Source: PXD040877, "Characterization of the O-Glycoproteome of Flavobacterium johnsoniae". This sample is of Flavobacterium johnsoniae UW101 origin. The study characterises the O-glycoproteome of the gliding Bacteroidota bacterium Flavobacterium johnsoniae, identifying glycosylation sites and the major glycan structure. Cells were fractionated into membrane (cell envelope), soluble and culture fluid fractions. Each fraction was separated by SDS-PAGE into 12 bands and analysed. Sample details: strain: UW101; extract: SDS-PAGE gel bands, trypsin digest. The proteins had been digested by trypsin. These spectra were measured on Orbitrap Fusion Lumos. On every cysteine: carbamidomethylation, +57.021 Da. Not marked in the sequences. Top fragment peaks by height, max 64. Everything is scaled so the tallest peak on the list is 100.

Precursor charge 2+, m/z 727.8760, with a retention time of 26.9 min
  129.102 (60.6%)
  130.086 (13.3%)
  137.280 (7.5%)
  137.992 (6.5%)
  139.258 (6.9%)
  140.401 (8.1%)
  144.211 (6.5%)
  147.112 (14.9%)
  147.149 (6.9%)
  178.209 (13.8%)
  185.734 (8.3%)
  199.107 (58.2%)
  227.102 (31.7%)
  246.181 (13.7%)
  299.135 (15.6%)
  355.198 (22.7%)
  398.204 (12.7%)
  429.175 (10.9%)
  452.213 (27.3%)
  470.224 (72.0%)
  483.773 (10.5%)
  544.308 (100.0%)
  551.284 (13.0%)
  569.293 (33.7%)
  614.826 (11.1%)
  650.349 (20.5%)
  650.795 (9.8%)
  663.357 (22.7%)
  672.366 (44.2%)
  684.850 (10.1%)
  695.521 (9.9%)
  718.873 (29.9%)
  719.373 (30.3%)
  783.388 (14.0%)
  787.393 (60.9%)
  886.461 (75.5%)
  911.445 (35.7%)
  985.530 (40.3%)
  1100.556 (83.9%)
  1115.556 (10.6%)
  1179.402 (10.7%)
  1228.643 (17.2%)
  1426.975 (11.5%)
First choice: (+26.02)-EAKDVVDGAPSNVK
Conf.: more likely than not, 80%
Labelled peaks: 544.31 y5 | 1100.56 y11 | 886.46 y9 | 470.22 b4 | 787.39 y8 | 129.10 y1-H2O | 199.11 a2 | 672.37 y7 | 985.53 y10 | 911.45 b9 | 569.29 b5 | 227.10 b2 | 719.37 p-H2O(2+) M+1 | 718.87 p-H2O(2+) | 452.21 b4-H2O | 355.20 b3 | 650.35 y13(2+) | 1228.64 y12 | 299.14 internal PSN | 147.11 y1 | 783.39 b7 | 246.18 y2 | 130.09 y1-NH3 | 551.28 b5-H2O | 398.20 internal PSNV | 614.83 y12(2+)